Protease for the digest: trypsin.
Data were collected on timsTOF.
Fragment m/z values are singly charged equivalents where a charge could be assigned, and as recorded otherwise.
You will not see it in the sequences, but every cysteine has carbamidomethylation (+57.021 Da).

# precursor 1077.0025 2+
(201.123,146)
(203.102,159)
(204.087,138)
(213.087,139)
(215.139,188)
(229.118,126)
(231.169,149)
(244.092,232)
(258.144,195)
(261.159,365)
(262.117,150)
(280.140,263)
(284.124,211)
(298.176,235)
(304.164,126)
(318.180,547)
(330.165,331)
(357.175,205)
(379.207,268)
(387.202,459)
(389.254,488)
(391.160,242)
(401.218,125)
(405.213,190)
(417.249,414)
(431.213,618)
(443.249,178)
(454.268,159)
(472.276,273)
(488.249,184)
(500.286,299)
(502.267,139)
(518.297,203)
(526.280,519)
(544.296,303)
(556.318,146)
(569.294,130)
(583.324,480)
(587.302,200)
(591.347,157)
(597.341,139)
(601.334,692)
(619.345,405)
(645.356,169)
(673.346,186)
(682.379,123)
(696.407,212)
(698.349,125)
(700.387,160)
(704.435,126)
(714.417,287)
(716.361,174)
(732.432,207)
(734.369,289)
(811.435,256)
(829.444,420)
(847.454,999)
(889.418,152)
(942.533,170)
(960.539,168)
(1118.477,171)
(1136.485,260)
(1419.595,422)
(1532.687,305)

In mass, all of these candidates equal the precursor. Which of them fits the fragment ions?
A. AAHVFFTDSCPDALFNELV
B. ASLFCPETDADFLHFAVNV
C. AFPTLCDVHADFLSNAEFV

Final answer: A, AAHVFFTDSCPDALFNELV. b and y ions matched: 9 for A, 0 for B and 0 for C.

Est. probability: 0.99
Explained peaks:
- b5+, 526.280
- b13+, 1419.595
- b14+, 1532.687
- b4+, 379.207
- b3+, 280.140
- b10+, 1136.485
- b6+, 673.346
- b10-H2O+, 1118.477
- b8+, 889.418
- y2+, 231.169